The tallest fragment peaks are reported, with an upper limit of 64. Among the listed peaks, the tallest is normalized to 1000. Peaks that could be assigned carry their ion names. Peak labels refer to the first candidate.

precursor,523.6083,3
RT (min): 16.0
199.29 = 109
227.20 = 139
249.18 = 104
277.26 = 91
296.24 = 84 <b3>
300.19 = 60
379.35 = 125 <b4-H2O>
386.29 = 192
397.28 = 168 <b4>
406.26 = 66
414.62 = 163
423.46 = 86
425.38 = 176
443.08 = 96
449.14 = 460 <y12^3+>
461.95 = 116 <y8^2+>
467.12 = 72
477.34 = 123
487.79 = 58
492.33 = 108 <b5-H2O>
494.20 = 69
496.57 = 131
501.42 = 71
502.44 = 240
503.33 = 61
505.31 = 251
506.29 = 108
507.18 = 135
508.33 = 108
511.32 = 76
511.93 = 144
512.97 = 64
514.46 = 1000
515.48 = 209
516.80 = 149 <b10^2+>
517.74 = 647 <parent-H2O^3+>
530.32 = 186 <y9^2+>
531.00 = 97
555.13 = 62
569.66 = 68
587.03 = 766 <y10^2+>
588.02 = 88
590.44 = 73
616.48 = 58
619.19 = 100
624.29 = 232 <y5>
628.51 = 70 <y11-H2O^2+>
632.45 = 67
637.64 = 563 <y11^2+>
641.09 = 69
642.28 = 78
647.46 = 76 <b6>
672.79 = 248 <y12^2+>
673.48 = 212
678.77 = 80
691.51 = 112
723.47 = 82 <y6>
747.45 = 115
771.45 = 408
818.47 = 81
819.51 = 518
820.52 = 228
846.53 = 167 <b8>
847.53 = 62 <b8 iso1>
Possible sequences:
  (-17.03)-QIATLHAQVSDM(+15.99)KK (prob. 99%)
Theoretical neutral mass: 1567.8028 Da
Precursor error: +0.2 ppm
Backbone bonds with an ion: 8 of 13
Organism: Equus caballus

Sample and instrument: In terms of species, the sample is from Equus caballus. Digest: trypsin. What were the spectra measured on? Orbitrap Fusion. Fragment tolerance: 0.5 m/z.